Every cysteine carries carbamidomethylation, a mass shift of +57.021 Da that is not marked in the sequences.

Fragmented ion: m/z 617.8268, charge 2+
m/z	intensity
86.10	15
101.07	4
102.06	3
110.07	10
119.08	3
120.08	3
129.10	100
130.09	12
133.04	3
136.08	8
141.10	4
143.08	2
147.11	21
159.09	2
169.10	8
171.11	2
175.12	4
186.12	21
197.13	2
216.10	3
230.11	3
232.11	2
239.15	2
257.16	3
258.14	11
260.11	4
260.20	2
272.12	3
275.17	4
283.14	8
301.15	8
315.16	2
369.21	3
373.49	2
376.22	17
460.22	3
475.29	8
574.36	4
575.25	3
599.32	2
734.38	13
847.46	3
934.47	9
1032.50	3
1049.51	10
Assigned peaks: y1+ 147.11, y2+ 275.17, y3+ 376.22, y4+ 475.29, y5+ 574.36, y6+ 734.38, y7+ 847.46, y9+ 1049.51, b2+ 186.12, b3+ 301.15, y1-H2O+ 129.10, y1-NH3+ 130.09, y2-H2O+ 257.16, y2-NH3+ 258.14, y9-NH3+ 1032.50, b2-NH3+ 169.10, b3-H2O+ 283.14, int TQ 230.11, int CV-CO 232.11, int CV 260.11, int SICV 460.22, imm(L/I) 86.10, imm(Q) 101.07, imm(C(cam)) 133.04
Proposed peptide: GKDSICVVTQK 99%
Modifications: only the fixed ones
Elemental formula: C51H91N15O18S
Monoisotopic mass: 1233.6387 Da
Intensity explained: 79%
Backbone bonds with an ion: 9 of 10
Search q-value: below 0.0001
Order not shown by the fragments: G1-K2

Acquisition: Taxonomy: Glycine max. Sample details: material: leaf; setting: growth chamber, vermiculite; time: 28 days after planting. Digest: trypsin. Tandem mass spectra were obtained on Q Exactive HF.